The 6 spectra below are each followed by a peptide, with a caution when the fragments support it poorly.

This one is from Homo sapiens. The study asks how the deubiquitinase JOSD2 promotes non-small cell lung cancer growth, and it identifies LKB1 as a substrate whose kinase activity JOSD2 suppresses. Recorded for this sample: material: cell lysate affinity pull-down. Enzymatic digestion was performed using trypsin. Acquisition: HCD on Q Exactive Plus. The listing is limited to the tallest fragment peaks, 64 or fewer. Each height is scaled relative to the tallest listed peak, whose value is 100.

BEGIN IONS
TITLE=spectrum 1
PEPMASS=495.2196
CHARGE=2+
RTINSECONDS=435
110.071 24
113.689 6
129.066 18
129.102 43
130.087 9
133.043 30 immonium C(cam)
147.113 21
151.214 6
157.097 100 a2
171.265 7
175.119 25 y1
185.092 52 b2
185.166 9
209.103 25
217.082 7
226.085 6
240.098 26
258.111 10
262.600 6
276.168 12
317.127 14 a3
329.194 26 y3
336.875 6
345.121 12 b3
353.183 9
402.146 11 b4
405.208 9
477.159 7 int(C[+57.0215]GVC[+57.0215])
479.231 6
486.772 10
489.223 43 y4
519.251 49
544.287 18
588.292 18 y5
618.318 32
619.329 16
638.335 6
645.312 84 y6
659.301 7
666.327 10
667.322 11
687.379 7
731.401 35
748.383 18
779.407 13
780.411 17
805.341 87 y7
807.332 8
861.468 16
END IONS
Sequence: [+26.0157]-SAC[+57.0215]GVC[+57.0215]PGR
How sure: 0.85
Next best: none close

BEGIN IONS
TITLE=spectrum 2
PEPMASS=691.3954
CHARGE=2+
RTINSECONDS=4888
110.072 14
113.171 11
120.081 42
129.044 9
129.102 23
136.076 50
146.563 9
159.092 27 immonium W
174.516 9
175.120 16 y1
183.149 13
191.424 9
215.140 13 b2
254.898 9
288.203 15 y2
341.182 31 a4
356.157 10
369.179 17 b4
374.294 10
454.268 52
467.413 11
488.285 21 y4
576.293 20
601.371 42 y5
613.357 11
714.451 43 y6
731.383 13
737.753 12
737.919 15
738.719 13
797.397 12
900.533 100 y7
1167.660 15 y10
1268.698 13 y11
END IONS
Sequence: LTN[-17.0265]GIWILAELR
How sure: 0.75
Next best: none close

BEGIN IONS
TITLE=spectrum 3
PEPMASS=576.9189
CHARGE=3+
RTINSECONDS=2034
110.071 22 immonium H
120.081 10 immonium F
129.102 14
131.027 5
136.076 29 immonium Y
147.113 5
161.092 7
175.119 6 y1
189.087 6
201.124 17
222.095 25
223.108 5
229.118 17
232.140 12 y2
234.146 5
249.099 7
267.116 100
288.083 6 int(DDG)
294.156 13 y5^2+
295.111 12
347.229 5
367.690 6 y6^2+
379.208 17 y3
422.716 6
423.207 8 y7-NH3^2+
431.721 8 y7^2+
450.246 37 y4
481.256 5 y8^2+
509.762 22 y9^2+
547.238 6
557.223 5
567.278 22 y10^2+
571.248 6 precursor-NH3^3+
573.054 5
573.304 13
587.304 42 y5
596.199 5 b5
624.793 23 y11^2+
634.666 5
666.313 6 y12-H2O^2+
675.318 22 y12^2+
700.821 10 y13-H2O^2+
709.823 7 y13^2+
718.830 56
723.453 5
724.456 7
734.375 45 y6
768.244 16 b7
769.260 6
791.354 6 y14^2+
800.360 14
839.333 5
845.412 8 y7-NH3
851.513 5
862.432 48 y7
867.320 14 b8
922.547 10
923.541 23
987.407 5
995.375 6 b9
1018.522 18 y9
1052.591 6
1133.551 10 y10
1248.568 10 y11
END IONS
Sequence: M[+15.9949]YS[-18.0106]TDDGVQFHAFGR
How sure: 0.45
Next best: M[+15.9949]YST[-18.0106]DDGVQFHAFGR [0.35]
Localization is not certain.

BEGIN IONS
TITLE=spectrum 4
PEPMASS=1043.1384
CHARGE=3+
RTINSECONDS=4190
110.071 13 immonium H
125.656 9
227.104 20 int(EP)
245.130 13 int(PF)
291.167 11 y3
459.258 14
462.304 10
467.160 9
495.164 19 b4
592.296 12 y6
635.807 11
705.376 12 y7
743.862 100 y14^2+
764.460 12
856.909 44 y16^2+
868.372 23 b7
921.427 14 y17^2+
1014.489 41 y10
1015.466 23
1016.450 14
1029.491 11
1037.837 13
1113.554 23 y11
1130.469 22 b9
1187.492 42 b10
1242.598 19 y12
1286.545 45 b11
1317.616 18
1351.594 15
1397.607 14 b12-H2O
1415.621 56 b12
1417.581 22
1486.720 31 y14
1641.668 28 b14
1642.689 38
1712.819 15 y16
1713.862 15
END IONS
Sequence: C[+39.9949]VDHPYLFDGVEPEPFEVGDHLTEASGK
How sure: 0.35
Next best: none close

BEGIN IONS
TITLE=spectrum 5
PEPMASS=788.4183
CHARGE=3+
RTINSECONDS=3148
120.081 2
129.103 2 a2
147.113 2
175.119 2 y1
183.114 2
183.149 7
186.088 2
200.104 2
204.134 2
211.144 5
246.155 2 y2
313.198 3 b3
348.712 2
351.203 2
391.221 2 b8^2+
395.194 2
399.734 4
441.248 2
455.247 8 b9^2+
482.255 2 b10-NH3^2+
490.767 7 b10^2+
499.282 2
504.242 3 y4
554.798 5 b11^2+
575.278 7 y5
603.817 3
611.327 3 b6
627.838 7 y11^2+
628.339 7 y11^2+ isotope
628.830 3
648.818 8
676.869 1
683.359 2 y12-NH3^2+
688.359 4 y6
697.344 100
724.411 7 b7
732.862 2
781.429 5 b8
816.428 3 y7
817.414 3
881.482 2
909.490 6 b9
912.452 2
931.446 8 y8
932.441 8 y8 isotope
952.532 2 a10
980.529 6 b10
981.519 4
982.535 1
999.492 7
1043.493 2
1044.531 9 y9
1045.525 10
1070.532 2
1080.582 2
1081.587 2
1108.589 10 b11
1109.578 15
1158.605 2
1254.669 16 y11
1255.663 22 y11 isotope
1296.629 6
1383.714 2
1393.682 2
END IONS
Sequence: VGRPSNIGQAQPIIDQLAEEAR selected as M+1
How sure: 0.50
Next best: VGRPSNIGQAQ[+0.9840]PIIDQLAEEAR [0.35]
A deamidated peptide is hard to tell from a heavier isotope of the unmodified one.

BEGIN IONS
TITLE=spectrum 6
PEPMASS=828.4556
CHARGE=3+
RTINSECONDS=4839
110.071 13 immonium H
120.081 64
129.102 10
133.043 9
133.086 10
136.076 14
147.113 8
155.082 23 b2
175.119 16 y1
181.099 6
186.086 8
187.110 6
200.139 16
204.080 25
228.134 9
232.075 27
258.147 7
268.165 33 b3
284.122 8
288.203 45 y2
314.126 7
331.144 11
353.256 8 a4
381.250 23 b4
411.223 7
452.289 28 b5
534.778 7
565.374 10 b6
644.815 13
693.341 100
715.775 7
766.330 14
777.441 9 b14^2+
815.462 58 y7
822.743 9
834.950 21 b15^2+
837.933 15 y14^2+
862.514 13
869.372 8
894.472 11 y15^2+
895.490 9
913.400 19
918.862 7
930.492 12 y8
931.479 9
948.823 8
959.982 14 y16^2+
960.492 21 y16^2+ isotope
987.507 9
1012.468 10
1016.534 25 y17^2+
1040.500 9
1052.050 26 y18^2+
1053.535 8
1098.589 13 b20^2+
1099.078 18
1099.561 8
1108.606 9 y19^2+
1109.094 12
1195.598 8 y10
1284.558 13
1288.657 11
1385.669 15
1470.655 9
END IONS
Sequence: [+26.0157]-AGLLALMLHQTIQHDPLTTDLR
How sure: 0.80
Next best: none close